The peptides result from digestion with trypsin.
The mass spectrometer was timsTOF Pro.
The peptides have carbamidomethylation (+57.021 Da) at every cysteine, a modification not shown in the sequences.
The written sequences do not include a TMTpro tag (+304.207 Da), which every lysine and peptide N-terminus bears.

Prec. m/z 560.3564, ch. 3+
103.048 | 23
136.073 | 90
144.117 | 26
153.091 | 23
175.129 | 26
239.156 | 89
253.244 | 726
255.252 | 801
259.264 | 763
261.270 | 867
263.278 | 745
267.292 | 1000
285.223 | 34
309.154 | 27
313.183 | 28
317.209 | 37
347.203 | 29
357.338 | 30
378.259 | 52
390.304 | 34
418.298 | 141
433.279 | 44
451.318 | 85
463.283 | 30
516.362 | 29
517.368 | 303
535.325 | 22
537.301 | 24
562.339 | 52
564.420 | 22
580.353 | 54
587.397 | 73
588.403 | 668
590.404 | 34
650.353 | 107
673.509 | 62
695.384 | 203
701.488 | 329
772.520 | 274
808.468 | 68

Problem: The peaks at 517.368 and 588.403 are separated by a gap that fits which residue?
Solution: The difference is 71.035, which corresponds to alanine (A), residue mass 71.037.

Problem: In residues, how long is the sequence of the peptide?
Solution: 10 amino acid residues.

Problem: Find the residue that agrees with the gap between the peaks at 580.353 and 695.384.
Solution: The peaks are 115.031 apart, matching aspartate (D) with residue mass 115.027.

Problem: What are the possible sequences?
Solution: LVAIAVIDEK [0.99]

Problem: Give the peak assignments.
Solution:
390.30,a1
418.30,b1
451.32,y1
517.37,b2
580.35,y2
588.40,b3
695.38,y3
701.49,b4
772.52,b5
808.47,y4

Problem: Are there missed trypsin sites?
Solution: Missed cleavages: none.